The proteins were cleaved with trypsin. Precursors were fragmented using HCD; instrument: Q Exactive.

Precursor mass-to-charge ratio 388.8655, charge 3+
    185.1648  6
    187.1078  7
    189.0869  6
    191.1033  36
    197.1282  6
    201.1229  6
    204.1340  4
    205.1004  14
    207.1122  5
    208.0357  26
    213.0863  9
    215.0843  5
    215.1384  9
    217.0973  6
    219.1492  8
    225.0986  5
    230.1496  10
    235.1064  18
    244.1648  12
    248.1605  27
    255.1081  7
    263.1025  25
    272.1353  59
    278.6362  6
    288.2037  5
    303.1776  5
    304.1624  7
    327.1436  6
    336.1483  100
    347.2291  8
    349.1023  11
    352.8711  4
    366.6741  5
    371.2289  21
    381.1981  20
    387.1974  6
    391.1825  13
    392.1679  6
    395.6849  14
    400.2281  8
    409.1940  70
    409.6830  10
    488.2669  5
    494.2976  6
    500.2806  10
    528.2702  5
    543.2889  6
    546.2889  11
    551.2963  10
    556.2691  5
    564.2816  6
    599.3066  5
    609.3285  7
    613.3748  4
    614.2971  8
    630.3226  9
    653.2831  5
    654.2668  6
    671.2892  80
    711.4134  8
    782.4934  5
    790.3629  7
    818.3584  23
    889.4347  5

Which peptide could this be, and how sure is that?
RDHFDFVTK - 0.99

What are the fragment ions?
* 336.1483 = b5++
* 671.2892 = b5+
* 409.1940 = b3+
* 272.1353 = b2+
* 248.1605 = y2+
* 263.1025 = FD internal
* 818.3584 = b6+
* 381.1981 = a3+
* 235.1064 = FD-CO internal
* 205.1004 = b3++
* 391.1825 = b3-H2O+
* 230.1496 = y2-H2O+
* 409.6830 = b6++
* 347.2291 = y3+
* 255.1081 = b2-NH3+
* 609.3285 = y5+
* 790.3629 = a6+
* 654.2668 = b5-NH3+
* 392.1679 = b3-NH3+
* 201.1229 = VT internal
* 327.1436 = b5-H2O++
* 278.6362 = b4++
* 494.2976 = y4+
* 653.2831 = b5-H2O+

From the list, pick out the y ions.
y2, y3, y4 and y5.

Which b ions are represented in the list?
b2, b3, b4, b5 and b6.

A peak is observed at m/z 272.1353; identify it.
Identity of m/z 272.1353: b2+ - the first 2 residues (RD), charge 1+.

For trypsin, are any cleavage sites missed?
The chain stayed uncut after R1, which makes 1.